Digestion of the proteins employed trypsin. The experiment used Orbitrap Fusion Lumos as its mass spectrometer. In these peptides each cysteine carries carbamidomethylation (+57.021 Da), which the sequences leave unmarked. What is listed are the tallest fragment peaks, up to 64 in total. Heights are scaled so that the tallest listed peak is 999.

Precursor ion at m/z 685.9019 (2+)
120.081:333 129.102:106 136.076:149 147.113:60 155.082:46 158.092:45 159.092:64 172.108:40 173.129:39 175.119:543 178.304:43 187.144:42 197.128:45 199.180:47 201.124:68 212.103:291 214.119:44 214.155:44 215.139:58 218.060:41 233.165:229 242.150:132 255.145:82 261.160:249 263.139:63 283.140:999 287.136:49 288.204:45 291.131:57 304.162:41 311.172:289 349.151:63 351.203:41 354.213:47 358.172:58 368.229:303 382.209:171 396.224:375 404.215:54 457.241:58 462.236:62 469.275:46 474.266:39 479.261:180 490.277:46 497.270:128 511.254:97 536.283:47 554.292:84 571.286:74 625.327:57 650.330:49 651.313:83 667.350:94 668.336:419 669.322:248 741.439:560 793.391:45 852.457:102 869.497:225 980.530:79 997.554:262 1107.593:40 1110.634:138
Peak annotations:
m/z 175.119: y1
m/z 288.204: y2
m/z 741.439: y6
m/z 869.497: y7
m/z 997.554: y8
m/z 1110.634: y9
m/z 261.160: b2
m/z 158.092: y1-17
m/z 980.530: y8-17
m/z 233.165: a2
m/z 120.081: imm F
m/z 159.092: imm W
Suggested sequence: LFIQQPAWVLR
Estimated confidence: confident, 99%
Alternatives: none
Mods: none
Calculated monoisotopic mass: 1369.7870 Da
Precursor mass error: +1.6 ppm
Intensity explained: 32%
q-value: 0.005
Measured neutral mass: 1369.789 Da